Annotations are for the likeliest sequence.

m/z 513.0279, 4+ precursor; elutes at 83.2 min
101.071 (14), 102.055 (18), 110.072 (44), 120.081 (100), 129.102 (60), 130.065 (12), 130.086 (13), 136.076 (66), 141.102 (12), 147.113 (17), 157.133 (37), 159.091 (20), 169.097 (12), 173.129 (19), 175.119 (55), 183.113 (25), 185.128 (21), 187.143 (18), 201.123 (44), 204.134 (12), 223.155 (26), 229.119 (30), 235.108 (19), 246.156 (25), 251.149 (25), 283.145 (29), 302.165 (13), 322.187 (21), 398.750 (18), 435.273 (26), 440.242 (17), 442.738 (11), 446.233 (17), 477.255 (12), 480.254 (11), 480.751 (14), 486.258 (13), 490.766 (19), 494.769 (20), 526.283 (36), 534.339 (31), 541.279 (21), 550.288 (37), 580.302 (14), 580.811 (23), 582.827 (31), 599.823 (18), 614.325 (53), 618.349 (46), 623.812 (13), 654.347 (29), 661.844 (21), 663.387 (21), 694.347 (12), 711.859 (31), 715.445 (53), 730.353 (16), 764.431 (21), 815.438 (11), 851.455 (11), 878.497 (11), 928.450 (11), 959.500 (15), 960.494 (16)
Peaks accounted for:
ion	m/z
y1 +R	175.119
y2 +F	322.187
y3 +I	435.273
y4 +V	534.339
y5 +E	663.387
y6 +T	764.431
y7 +S	851.455
b2 +HI	251.149
b8²⁺	442.738
b9²⁺ +S	486.258
b10²⁺ +Q	550.288
b11²⁺ +V	599.823
b9-H2O²⁺	477.255
b10-H2O²⁺	541.279
a2	223.155
imm(Q)	101.071
imm(E)	102.055
imm(H)	110.072
imm(F)	120.081
Interpretation: HITLGPHQSQVSTEVIFR
How sure: very strong, 99%
Could also be: none in contention
Mods: none; Elemental formula: C91H145N27O27; Monoisotopic mass: 2048.0803 Da; Precursor error: +1.1 ppm; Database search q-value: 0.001; Source protein: Synemin (Synm, Q70IV5); Protein positions: 1171-1188; Organism: Mus musculus; Order not shown by the fragments: H1-I2, T3-Q8

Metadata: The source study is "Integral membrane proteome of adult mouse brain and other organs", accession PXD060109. Species of origin: Mus musculus. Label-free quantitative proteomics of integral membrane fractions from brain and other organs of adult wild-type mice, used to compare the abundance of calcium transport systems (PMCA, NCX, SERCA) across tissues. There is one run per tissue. Membrane preparations extracted with 100 mM Na2CO3 pH 11, pellets solubilized in ComplexioLyte91, short SDS-PAGE, in-gel tryptic digestion; nanoLC C18 reversed-phase, LTQ Orbitrap XL (also Q Exactive HF-X), label-free quantification. Sample conditions: genotype: wild type; material: bladder; extract: integral membrane fraction (carbonate-extracted); time: adult. The proteins underwent trypsin digestion.